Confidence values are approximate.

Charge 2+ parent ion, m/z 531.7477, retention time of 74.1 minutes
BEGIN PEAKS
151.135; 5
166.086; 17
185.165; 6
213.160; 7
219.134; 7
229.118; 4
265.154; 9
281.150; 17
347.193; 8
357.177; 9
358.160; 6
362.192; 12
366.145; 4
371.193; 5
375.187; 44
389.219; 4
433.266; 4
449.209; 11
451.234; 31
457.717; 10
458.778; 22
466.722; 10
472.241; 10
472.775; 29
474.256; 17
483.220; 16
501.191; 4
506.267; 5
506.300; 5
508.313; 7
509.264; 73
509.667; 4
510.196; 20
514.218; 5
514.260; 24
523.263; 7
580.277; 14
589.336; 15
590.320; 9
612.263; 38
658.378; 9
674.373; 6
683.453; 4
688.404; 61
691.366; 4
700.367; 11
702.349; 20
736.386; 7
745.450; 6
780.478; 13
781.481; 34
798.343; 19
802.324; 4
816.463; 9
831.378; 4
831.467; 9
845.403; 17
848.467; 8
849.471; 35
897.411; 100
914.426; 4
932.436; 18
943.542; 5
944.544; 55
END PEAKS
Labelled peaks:
* 166.086 = y1 +F
* 265.154 = y2 +V
* 451.234 = y3 +W
* 580.277 = y4 +E
* 483.220 = b5
* 612.263 = b6 +E
* 798.343 = b7 +W
* 897.411 = b8 +V
Putative IDs:
1) AEGPQEWVF, high, 99%
Chemical formula: C50H67N11O15 | Theoretical neutral mass: 1061.4818 Da | Precursor mass error: -0.9 ppm | Protein's organism: Homo sapiens

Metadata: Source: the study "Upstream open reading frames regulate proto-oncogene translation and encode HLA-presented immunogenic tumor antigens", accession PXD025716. The sample under study is from Homo sapiens. Sample conditions: material: CD34-enriched hematopoietic progenitor cells from mobilized blood; clinical group: benign (no hematological malignancy); extract: HLA class I peptides (W6/32 immunoaffinity); method: nano-LC-MS/MS, Orbitrap Fusion Lumos, CID, positive. Digestion protocol: none (no protease). Fragmentation = CID.